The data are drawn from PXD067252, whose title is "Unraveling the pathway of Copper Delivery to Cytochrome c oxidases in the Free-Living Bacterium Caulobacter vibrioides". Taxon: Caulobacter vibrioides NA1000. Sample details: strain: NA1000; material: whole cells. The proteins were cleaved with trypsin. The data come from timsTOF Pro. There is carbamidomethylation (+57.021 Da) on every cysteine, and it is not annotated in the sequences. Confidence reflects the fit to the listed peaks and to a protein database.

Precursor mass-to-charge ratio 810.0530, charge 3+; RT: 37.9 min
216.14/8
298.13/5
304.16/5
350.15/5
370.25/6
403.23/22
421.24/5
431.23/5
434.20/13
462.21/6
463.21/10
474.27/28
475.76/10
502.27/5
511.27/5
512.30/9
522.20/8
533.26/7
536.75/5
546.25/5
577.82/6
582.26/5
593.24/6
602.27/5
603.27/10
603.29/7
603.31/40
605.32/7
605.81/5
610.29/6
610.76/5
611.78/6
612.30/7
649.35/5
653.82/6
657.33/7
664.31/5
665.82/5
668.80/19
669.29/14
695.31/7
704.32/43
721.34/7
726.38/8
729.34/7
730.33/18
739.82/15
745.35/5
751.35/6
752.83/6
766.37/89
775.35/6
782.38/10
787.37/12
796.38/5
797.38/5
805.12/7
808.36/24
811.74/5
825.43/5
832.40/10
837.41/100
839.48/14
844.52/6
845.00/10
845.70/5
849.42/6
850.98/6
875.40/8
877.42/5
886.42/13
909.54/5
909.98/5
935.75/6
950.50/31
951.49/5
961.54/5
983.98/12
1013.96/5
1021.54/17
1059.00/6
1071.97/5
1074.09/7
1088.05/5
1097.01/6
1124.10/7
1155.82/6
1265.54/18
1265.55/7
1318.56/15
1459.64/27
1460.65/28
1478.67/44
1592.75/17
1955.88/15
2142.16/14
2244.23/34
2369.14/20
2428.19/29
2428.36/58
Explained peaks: {"SK internal": 216.14, "y2": 304.16, "y3": 403.23, "a5": 434.20, "b5": 462.21, "y4": 474.27, "y8++": 475.76, "y9-H2O++": 502.27, "y9++": 511.27, "b6": 593.24, "y5": 603.31, "b14++": 668.80, "b15-H2O++": 695.31, "b15++": 704.32, "b16++": 739.82, "y6": 766.37, "b17-H2O++": 787.37, "b17++": 796.38, "b8": 808.36, "y7": 837.41, "y8": 950.50, "y19++": 983.98, "y9": 1021.54, "b13": 1265.54, "b14-H2O": 1318.56, "b16-H2O": 1460.65, "b16": 1478.67}
Suggested sequence: AGADFMSKPTGSDAAALAYEAVER - confident, 99%
Modified residues: none; Precursor error: -0.2 ppm; Share of listed intensity explained: 49%; Bond coverage: 13 of 23; Precursor neutral mass: 2427.137 Da; Order taken from the database: A1-F5, S7-K8, P9-D13, E23-R24